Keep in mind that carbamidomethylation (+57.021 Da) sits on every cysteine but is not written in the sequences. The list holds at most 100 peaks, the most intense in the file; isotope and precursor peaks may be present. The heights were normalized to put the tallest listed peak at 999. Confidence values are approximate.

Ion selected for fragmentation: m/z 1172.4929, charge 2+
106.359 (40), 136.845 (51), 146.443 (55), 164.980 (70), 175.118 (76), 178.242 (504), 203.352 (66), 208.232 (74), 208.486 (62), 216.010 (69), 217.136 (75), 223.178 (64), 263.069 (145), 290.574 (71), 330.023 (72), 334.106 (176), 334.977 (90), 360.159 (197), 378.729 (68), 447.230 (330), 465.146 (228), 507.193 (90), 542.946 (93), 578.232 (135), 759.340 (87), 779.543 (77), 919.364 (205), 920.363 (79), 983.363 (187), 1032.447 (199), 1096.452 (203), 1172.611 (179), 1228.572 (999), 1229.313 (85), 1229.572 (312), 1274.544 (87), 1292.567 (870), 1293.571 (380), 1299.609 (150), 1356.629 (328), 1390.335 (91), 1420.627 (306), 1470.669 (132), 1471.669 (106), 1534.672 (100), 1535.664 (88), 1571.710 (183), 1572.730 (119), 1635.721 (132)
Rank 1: IMDM(ox)AMTNGAPVICM(ox)NDSGGAR
Est. probability: 95%
Modified residues: oxidation on M4 and oxidation on M15
Formula: C91H154N28O34S5
Monoisotopic mass: 2342.9786 Da
Error: -3.1 ppm
Intensity explained: 72%
Backbone bonds with an ion: 11 of 21
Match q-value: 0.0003
Residues the ladder does not order: I1-D3, G9-A10, P11-V12, C14-D17, S18-A21
Marked peaks: 1228.572 = y(12)-CH4SO, 1292.567 = y(12), 1293.571 = y(12) isotope, 447.230 = y(5), 1356.629 = y(14)-CH4SO, 1229.572 = y(12)-CH4SO isotope, 1420.627 = y(14), 465.146 = int(MDM(ox)A), 919.364 = y(9)-CH4SO, 1096.452 = y(10), 1032.447 = y(10)-CH4SO, 360.159 = b(3), 983.363 = y(9), 334.106 = int(DM(ox)A), 1299.609 = y(13)-CH4SO, 578.232 = b(5), 1470.669 = y(15)-CH4SO, 1635.721 = y(16), 1471.669 = y(15)-CH4SO isotope, 1534.672 = y(15), 507.193 = b(4), 1535.664 = y(15) isotope, 759.340 = y(8)-CH4SO, 920.363 = y(9)-CH4SO isotope, 175.118 = y(1), 217.136 = a(2)

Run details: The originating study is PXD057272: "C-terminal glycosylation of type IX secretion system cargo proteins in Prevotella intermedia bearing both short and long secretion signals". The sample was taken from Prevotella intermedia ATCC 25611 = DSM 20706. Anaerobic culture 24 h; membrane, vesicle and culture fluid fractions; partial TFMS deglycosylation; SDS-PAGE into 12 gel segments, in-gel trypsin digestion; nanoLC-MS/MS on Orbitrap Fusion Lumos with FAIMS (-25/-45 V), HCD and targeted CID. Recorded for this sample: strain: ATCC 25611; medium: brain-heart infusion and tryptic soy broth with hemin, vitamin K and cysteine; time: 24 h growth. Digestion was done with trypsin. Measured on Orbitrap Fusion Lumos (HCD).